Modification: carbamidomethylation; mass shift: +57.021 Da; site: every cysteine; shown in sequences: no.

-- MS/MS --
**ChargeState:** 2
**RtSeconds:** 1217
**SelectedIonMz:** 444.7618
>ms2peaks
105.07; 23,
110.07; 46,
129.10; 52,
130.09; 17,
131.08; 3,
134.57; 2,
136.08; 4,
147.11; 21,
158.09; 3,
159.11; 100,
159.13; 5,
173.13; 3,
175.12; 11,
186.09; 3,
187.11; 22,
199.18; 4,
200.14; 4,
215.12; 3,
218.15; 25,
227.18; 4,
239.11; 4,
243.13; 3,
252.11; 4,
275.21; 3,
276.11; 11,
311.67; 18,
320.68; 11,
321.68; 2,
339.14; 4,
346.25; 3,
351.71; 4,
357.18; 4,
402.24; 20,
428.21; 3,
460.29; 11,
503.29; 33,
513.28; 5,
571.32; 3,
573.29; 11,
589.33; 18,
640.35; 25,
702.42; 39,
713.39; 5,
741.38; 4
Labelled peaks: {"147.11": "y1 +K", "275.21": "y2 +K", "346.25": "y3 +A", "460.29": "y4 +N", "589.33": "y5 +E", "702.42": "y6 +I", "351.71": "y6²⁺", "187.11": "b2 +SV", "129.10": "y1-H2O", "130.09": "y1-NH3", "571.32": "y5-H2O", "159.11": "a2", "158.09": "internal-NA-CO", "186.09": "internal-NA", "200.14": "internal-AK", "243.13": "internal-IE", "357.18": "internal-IEN"}
Best match: SVIENAKK
Match confidence: confident
Molecular formula: C38H69N11O13 | Monoisotopic mass: 887.5076 Da | Bond coverage: 6 of 7 | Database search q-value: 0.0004 | Protein match: MICOS complex subunit MIC60 (IMMT, Q16891) | Position in protein: 307-314 | Taxon: Homo sapiens | Precursor neutral mass: 887.509 Da | Order not shown by the fragments: S1-V2

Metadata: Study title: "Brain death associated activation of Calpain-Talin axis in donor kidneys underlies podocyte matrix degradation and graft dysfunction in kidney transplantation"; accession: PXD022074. The sample is from Homo sapiens. Experimental condition: run type: fraction series; material: kidney cortex biopsy, pooled; fraction: gel slice 09. Peptides were generated by digestion with trypsin. For these measurements the instrument was Q Exactive HF.